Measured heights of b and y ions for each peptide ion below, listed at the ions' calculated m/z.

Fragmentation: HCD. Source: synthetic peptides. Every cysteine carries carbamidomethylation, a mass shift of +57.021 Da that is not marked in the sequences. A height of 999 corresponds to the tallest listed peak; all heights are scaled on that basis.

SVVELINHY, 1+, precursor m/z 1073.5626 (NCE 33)
```text
{182.08, 7} y1+
{187.11, 256} b2+
{286.18, 376} b3+
{319.14, 882} y2+
{415.22, 999} b4+
{433.18, 679} y3+
{528.30, 608} b5+
{546.27, 212} y4+
{641.39, 126} b6+
{659.35, 176} y5+
{755.43, 30} b7+
{788.39, 88} y6+
{887.46, 52} y7+
{892.49, 120} b8+
```

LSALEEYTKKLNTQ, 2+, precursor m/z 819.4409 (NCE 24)
```text
{147.08, 358} y1+
{201.12, 134} b2+
{248.12, 660} y2+
{272.16, 659} b3+
{362.17, 351} y3+
{385.24, 332} b4+
{475.25, 215} y4+
{514.29, 296} b5+
{562.80, 70} y9++
{603.35, 490} y5+
{627.32, 373} y10++
{638.86, 53} b11++
{643.33, 274} b6+
{683.86, 656} y11++
{695.88, 436} b12++
{719.38, 952} y12++
{731.44, 394} y6+
{746.41, 999} b13++
{762.90, 676} y13++
{806.39, 212} b7+
{832.49, 739} y7+
{907.44, 108} b8+
{995.55, 755} y8+
{1035.54, 82} b9+
{1124.59, 704} y9+
{1163.63, 265} b10+
{1253.64, 632} y10+
{1276.71, 361} b11+
{1366.72, 86} y11+
{1390.76, 248} b12+
{1437.76, 38} y12+
{1491.81, 88} b13+
```

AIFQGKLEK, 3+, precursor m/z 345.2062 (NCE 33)
```text
{147.11, 423} y1+
{185.13, 120} b2+
{276.16, 177} y2+
{351.71, 35} y6++
{389.24, 433} y3+
{425.25, 99} y7++
{517.33, 85} y4+
{574.36, 999} y5+
{702.41, 285} y6+
{849.48, 95} y7+
```

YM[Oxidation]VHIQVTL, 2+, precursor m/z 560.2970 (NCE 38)
```text
{132.10, 742} y1+
{233.15, 829} y2+
{311.11, 308} b2+
{330.66, 57} b5++
{394.69, 361} b6++
{410.17, 196} b3+
{547.23, 999} b4+
{660.32, 782} b5+
{788.38, 838} b6+
{887.44, 118} b7+
```

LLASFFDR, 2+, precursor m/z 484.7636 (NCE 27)
```text
{175.12, 45} y1+
{227.18, 299} b2+
{290.15, 9} y2+
{292.64, 7} y4++
{298.21, 35} b3+
{336.16, 2} y5++
{371.68, 3} y6++
{385.24, 7} b4+
{428.22, 8} y7++
{437.21, 48} y3+
{584.28, 75} y4+
{671.31, 245} y5+
{742.35, 999} y6+
{855.44, 119} y7+
```

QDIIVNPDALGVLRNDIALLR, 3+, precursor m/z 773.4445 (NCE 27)
```text
{175.12, 28} y1+
{244.09, 301} b2+
{357.18, 408} b3+
{470.26, 140} b4+
{569.33, 56} b5+
{585.41, 55} y5+
{620.38, 18} y11++
{683.37, 27} b6+
{712.44, 130} y13++
{769.95, 44} y14++
{818.48, 865} y15++
{875.50, 999} y16++
{925.04, 996} y17++
{981.58, 535} y18++
{1038.12, 246} y19++
{1095.63, 56} y20++
```

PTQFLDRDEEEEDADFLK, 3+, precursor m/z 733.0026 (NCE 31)
```text
{147.11, 474} y1+
{199.11, 571} b2+
{260.20, 310} y2+
{327.17, 243} b3+
{407.27, 423} y3+
{474.23, 138} b4+
{487.24, 42} b8++
{522.29, 113} y4+
{551.76, 43} b9++
{587.32, 28} b5+
{593.33, 299} y5+
{616.28, 101} b10++
{680.80, 86} b11++
{708.36, 170} y6+
{745.33, 96} b12++
{748.33, 135} y12++
{802.84, 170} b13++
{805.84, 245} y13++
{837.40, 163} y7+
{862.39, 418} y14++
{895.87, 365} b15++
{935.92, 962} y15++
{966.44, 133} y8+
{999.95, 888} y16++
{1050.47, 999} y17++
{1095.48, 64} y9+
{1102.52, 39} b9+
{1224.53, 37} y10+
{1339.55, 35} y11+
```

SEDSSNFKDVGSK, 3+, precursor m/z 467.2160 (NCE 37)
```text
{147.11, 999} y1+
{217.08, 752} b2+
{234.14, 436} y2+
{291.17, 640} y3+
{390.23, 879} y4+
{390.72, 147} y7++
{491.25, 371} y9++
{505.26, 685} y5+
{534.77, 221} y10++
{592.28, 382} y11++
{633.36, 574} y6+
{780.43, 484} y7+
{894.47, 166} y8+
```